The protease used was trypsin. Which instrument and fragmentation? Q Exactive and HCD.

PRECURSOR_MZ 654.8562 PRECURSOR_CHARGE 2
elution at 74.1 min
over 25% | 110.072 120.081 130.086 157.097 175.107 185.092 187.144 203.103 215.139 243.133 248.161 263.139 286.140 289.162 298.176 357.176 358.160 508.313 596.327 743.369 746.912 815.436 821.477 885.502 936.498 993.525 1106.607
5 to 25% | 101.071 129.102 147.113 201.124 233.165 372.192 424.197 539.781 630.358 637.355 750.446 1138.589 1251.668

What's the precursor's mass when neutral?
The m/z less the proton mass (1.00728), all multiplied by 2, is 1307.698 Da.

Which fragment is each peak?
y1 +K = 147.113, y2 +T = 248.161, y4 +FL = 508.313, y5 +E = 637.355, y6 +L = 750.446, y7 +A = 821.477, y8 +D = 936.498, y9 +G = 993.525, y10 +L = 1106.607, b2 +TT = 203.103, y1-18 = 129.102, y1-17 = 130.086, b2-18 = 185.092, b3-18 = 298.176, a2 = 175.107, int TL-28 = 187.144, int TL = 215.139, int LE = 243.133, int LGD = 286.140, int LGDA = 357.176, imm(F) = 120.081

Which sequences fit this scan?
TTLGDALEFLTK - very strong

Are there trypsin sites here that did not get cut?
Zero missed sites.

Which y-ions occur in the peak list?
y1, y2, y4, y5, y6, y7, y8, y9 and y10.